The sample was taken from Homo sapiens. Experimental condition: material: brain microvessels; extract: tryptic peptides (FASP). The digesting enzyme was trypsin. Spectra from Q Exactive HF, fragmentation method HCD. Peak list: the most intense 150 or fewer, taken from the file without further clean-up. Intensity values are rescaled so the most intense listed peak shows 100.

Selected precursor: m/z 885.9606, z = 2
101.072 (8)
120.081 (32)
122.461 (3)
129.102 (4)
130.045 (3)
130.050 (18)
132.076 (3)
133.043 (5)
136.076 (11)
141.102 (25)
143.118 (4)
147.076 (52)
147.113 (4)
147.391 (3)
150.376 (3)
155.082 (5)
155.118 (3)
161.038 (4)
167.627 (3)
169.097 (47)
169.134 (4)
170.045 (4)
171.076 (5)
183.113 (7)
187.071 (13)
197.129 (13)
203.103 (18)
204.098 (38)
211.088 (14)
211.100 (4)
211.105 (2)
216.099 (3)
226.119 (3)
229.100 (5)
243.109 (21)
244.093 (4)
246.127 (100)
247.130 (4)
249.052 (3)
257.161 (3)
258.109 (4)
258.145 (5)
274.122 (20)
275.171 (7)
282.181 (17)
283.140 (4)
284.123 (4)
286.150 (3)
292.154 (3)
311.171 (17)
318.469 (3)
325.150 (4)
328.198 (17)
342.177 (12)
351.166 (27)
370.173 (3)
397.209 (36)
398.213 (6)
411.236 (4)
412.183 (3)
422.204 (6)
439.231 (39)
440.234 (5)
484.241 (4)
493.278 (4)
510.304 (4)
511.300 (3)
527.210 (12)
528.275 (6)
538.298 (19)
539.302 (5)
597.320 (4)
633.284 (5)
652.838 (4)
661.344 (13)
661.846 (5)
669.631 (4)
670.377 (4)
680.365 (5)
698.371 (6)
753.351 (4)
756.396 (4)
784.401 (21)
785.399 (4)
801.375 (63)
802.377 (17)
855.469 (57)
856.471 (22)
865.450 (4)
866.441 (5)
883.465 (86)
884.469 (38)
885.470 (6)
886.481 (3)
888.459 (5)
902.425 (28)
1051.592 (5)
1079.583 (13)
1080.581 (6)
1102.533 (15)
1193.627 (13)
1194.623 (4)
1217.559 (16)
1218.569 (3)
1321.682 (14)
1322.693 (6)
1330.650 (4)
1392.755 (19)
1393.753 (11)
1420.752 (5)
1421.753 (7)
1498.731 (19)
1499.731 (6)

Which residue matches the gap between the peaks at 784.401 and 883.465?
The observed gap, 99.064, agrees with the residue mass of valine (V), 99.068.

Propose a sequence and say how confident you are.
ERLEQQVPVNQVFGQ
Reliability: 95%
Competing matches: nothing close

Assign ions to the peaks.
101.072 immonium Q
120.081 immonium F
130.050 y1-NH3
147.076 y1
187.071 y2-NH3
204.098 y2
286.150 b2
311.171 int. PVN
342.177 int. VNQ
351.166 y3
439.231 int. PVNQ
440.234 int. PVNQ 13C
528.275 b4
538.298 int. PVNQV
539.302 int. PVNQV 13C
597.320 b10++
652.838 b11-NH3++
661.344 b11++
661.846 b11++ 13C
756.396 a6
784.401 b6
785.399 b6 13C
855.469 a7
856.471 a7 13C
865.450 b7-H2O
866.441 b7-NH3
883.465 b7
884.469 b7 13C
885.470 b7 13C2
886.481 b7 13C3
888.459 y8
1051.592 a9
1079.583 b9
1080.581 b9 13C
1193.627 b10
1194.623 b10 13C
1321.682 b11
1322.693 b11 13C
1392.755 a12
1393.753 a12 13C
1420.752 b12
1421.753 b12 13C

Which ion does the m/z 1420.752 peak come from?
The peak at m/z 1420.752 comes from b12, that is, the first 12 residues (ERLEQQVPVNQV), charge 1+.

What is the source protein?
Large ribosomal subunit protein uL3 (RPL3, P39023), residues 199 to 213.

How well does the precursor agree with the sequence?
+0.3 ppm, based on a calculated m/z of 885.9603.